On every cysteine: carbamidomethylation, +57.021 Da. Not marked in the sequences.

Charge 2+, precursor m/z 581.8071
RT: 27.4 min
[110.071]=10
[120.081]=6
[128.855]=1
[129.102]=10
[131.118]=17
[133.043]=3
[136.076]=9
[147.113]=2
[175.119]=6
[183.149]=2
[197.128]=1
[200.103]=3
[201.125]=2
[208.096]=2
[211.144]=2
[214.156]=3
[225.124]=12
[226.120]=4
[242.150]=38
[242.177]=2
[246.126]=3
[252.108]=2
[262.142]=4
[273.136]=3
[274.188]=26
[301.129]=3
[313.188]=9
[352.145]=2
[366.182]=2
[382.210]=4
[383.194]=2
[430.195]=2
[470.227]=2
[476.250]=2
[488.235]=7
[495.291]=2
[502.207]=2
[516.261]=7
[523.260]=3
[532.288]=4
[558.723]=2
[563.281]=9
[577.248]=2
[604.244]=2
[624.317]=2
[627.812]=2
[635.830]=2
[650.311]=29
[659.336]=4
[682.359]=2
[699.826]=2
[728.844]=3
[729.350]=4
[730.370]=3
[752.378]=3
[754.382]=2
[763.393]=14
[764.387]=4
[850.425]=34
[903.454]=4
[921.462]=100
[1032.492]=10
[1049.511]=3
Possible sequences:
  LQASLSSSDVR - firm, 99%
Modified residues: none
Precursor error: +0.6 ppm
Intensity explained: 69%
Bond coverage: 9 of 10
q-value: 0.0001
Species: Homo sapiens
Matched peaks: 921.46 (y9), 242.15 (b2), 850.43 (y8), 650.31 (y6), 274.19 (y2), 763.39 (y7), 225.12 (b2-NH3), 1032.49 (y10-NH3), 563.28 (y5), 313.19 (b3), 516.26 (y10-H2O++), 175.12 (y1), 382.21 (b4-H2O), 903.45 (y9-H2O), 214.16 (a2), 200.10 (int QA), 273.14 (y5-H2O++), 1049.51 (y10), 495.29 (b5-H2O), 476.25 (y4), 383.19 (b4-NH3), 201.13 (int SL)

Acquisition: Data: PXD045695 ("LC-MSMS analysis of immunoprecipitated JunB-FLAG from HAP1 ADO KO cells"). organism=Homo sapiens. Flag-Trap immunoprecipitation of JUNB-FLAG, on-bead reduction (DTT), alkylation (chloroacetamide), overnight Arg-C digestion, C18 desalting; nanoLC (Ultimate 3000, EASY-spray) coupled to Orbitrap Eclipse, label-free DDA. Conditions of this sample: strain: HAP1; material: cells; genotype: ADO knockout, transfected with JUNB-FLAG plasmid; health: chronic myelogenous leukemia derived cell line; treatment: non-targeting control siRNA; dose: 25 nM siRNA; medium: IMDM; extract: JUNB-FLAG immunoprecipitation (Flag-Trap), Arg-C digest. These are HCD spectra acquired on Orbitrap Eclipse.